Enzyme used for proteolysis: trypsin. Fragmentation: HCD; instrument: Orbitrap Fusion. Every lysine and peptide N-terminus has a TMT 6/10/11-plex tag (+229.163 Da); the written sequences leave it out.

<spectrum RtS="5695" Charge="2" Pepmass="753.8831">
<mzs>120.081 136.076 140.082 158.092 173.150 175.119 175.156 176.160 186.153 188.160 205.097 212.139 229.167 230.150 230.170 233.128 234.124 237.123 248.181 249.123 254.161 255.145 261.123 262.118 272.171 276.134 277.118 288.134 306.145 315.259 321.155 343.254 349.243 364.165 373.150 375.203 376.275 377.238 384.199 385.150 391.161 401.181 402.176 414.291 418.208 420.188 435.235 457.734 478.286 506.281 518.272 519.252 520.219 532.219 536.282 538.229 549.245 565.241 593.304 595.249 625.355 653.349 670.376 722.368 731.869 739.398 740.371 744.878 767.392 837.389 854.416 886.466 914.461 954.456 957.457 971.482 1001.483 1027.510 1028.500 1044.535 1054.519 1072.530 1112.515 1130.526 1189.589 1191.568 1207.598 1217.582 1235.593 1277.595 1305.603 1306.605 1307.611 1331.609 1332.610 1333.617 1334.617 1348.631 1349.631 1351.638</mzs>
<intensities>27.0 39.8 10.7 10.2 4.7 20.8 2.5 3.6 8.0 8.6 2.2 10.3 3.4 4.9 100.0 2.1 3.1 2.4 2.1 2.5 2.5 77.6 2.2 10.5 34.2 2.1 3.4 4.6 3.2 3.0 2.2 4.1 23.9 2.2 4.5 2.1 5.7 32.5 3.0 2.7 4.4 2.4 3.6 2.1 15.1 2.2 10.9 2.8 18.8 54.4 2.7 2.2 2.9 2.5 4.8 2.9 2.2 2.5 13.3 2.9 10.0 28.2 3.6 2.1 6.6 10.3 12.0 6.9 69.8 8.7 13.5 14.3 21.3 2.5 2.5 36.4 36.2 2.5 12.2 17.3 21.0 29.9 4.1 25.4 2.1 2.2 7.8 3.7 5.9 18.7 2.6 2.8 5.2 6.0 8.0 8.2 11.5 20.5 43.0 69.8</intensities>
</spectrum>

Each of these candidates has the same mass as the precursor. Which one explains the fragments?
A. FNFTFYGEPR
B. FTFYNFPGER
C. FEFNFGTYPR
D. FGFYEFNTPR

Option: C; peptide: FEFNFGTYPR.

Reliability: 0.99
Ions assigned: 230.170 is intact tag; 255.145 is y2-NH3+; 767.392 is b4+; 506.281 is b2+; 136.076 is imm(Y); 971.482 is b6+; 1001.483 is y8+; 272.171 is y2+; 377.238 is b1+; 1072.530 is b7+; 653.349 is b3+; 120.081 is imm(F); 1130.526 is y9+; 349.243 is a1+; 914.461 is b5+; 1054.519 is b7-H2O+; 175.119 is y1+; 478.286 is a2+; 1044.535 is a7+; 418.208 is y3-NH3+; 886.466 is a5+; 854.416 is y7+; 593.304 is y5+; 740.371 is y6+; 435.235 is y3+; 262.118 is internal-FN; 739.398 is a4+; 158.092 is y1-NH3+; 625.355 is a3+; 837.389 is y7-NH3+; 1207.598 is a8+; 744.878 is p-H2O++; 1235.593 is b8+; 536.282 is y4+; 288.134 is internal-FGT-H2O; 373.150 is internal-EFN-H2O; 391.161 is internal-EFN; 1112.515 is y9-H2O+; 1217.582 is b8-H2O+; 277.118 is internal-EF; 306.145 is internal-FGT; 234.124 is internal-FN-CO; 538.229 is internal-EFNF; 518.272 is y4-H2O+; 249.123 is internal-EF-CO; 254.161 is y2-H2O+; 954.456 is b6-NH3+; 519.252 is y4-NH3+; 420.188 is internal-NFGT; 205.097 is internal-FG; 261.123 is internal-YP; 722.368 is y6-H2O+; 233.128 is internal-YP-CO